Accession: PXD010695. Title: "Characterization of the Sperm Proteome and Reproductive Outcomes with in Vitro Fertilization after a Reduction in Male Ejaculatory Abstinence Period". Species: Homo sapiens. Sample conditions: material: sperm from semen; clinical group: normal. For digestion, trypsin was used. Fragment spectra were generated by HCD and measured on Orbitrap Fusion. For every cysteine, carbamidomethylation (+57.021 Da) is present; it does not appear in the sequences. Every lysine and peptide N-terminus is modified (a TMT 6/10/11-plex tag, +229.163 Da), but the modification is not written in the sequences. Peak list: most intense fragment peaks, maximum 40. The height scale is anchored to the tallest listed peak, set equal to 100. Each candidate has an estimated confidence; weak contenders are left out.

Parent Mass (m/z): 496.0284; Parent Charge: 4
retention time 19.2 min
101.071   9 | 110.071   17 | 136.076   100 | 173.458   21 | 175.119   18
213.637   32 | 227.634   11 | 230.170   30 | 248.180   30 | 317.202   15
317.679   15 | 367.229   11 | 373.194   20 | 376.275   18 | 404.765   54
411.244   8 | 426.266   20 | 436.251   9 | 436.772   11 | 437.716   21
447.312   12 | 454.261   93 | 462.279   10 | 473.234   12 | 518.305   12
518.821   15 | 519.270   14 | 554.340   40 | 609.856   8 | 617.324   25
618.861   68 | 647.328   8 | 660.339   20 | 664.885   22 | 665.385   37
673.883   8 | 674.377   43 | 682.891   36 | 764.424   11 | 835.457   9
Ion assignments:
175.119 y1 +R
404.765 y4++ +IYK
462.279 y5++ +D
518.821 y6++ +I
554.340 y7++ +A
618.861 y8++ +E
682.891 y9++ +Q
764.424 y10++ +Y
317.202 b1 +S
454.261 b2 +H
227.634 b2++
617.324 b3 +Y
373.194 b4++ +Q
437.716 b5++ +E
473.234 b6++ +A
609.856 y8-H2O++
673.883 y9-H2O++
674.377 y9-NH3++
436.251 b2-H2O
426.266 a2
101.071 Imm-Q
110.071 Imm-H
136.076 Imm-Y
230.170 cleaved tag
Hits:
#1 SHYQEAIDIYKR (0.99)
Molecular formula: C84[13C]8H143N21[15N]2O25; Explained intensity: 71%; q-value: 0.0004; From protein: Intraflagellar transport protein 56 (IFT56, A0AVF1); Organism: Homo sapiens; Measured neutral mass: 1980.084 Da; Order taken from the database: I9-K11